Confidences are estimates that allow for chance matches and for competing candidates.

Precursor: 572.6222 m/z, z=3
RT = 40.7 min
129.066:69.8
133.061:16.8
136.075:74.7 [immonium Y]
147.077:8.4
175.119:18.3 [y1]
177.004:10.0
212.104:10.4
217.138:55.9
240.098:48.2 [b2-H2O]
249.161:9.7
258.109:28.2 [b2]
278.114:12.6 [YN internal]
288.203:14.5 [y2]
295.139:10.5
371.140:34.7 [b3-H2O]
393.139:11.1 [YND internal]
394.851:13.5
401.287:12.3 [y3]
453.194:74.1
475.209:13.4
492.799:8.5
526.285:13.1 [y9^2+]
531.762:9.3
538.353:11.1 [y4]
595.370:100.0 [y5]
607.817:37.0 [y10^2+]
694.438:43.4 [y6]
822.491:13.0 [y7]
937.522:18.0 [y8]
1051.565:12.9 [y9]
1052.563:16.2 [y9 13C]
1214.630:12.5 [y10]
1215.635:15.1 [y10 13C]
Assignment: EQMIYNDQVGHLLR [0.99]
Elemental formula: C74H118N22O23S | Calculated monoisotopic mass: 1714.8461 Da | Matched intensity: 64% | Bond coverage: 11 of 13 | From protein: Glutathione synthetase (XELAEV_18043940mg, A0A974BXN4) | Residues: 437-450 | Measured neutral mass: 1714.845 Da | Stretches of unproven order: E1-Q2, M3-I4

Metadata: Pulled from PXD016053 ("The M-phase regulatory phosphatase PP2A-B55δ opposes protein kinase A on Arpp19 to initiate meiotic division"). Organism: Xenopus laevis. The digest was prepared with trypsin. The instrument in this experiment was Q Exactive Plus.